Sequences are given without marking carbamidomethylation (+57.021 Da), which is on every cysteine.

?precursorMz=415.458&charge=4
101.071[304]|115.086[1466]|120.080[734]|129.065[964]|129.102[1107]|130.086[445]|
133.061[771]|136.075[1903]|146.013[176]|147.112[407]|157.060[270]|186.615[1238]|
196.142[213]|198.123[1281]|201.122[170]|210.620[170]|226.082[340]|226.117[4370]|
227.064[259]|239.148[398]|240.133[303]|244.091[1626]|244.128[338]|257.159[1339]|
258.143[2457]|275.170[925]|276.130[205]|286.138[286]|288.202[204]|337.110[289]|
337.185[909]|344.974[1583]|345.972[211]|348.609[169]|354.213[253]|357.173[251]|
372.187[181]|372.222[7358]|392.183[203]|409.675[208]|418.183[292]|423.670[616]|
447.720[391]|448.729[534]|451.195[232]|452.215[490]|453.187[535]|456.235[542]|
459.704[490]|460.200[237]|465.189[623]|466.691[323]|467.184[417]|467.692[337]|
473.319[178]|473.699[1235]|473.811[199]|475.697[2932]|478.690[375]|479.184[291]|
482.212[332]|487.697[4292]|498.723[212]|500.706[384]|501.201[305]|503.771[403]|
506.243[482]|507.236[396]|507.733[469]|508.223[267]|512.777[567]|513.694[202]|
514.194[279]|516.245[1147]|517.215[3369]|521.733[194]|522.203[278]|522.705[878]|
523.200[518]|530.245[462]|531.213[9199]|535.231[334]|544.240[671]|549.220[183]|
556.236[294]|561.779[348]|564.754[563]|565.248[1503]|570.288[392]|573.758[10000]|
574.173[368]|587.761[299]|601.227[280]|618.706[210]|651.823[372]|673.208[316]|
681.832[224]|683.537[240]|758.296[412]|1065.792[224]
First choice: DQIYDIFQLLPQK with a calcium ion in place of two protons (+37.947 Da) (unlocalised) - 0.90
Protein match: RNA helicase (AXG93_3661s1020, A0A176VKJ8) | Location: 249-261 | Taxon: Marchantia polymorpha | Measured neutral mass: 1657.803 Da
Assigned peaks: 101.071 immonium Q, 120.080 immonium F, 129.102 y1-H2O, 130.086 y1-NH3, 136.075 immonium Y, 147.112 y1, 186.615 y3^2+, 226.082 b2-H2O, 227.064 b2-NH3, 244.091 b2, 257.159 y2-H2O, 258.143 y2-NH3, 275.170 y2, 354.213 y3-H2O, 357.173 b3, 372.222 y3, 561.779 y9-NH3^2+, 570.288 y9^2+, 651.823 y10^2+, 673.208 b5

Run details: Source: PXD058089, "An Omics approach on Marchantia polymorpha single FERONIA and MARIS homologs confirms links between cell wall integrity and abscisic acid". The biological material was derived from Marchantia polymorpha. Experimental condition: run type: fraction series; material: thallus with rhizoids; pooled conditions: Tak-1, Tak-2, Mpfer-1, Mpmri-1; extract: strong cation exchange fractionation; fraction: SCX fraction 5. Digestion enzyme: trypsin. Acquisition: HCD on Q Exactive Plus.